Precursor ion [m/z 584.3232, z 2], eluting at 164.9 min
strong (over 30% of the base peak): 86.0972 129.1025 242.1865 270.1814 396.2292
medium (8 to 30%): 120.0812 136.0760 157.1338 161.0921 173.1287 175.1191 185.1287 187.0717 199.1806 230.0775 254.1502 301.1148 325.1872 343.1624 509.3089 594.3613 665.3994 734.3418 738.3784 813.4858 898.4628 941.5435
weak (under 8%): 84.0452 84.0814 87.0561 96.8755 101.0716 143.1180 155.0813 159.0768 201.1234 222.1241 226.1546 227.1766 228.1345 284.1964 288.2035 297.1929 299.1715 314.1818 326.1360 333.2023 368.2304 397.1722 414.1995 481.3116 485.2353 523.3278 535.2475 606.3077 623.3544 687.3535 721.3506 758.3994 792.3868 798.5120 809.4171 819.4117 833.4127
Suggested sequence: (cam)-VLPGVAALNDAA
Chance of being right: 35%
Alternatives: something else [65%]
Neutral mass: 1166.632 Da
Peak labels: 86.10: imm L/I, 87.06: imm N, 129.10: a1+, 155.08: int(PG), 157.13: int(AL-CO), 159.08: int(DA-CO), 161.09: y2+, 185.13: int(AL), 187.07: int(DA), 228.13: int(LN), 230.08: int(ND), 242.19: a2+, 254.15: int(PGV), 270.18: b2+, 299.17: int(ALN), 301.11: int(NDA), 325.19: int(PGVA), 343.16: int(LND), 414.20: int(ALND), 485.24: y5-H2O+, 509.31: int(PGVAAL), 523.33: b5+, 594.36: b6+, 665.40: b7+, 898.46: y10+

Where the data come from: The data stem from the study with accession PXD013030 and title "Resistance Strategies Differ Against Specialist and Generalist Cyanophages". Sample details: organism: Synechococcus; treatment: cyanophage infection. The protease here was trypsin. MS2 spectra: HCD, acquired on Q Exactive.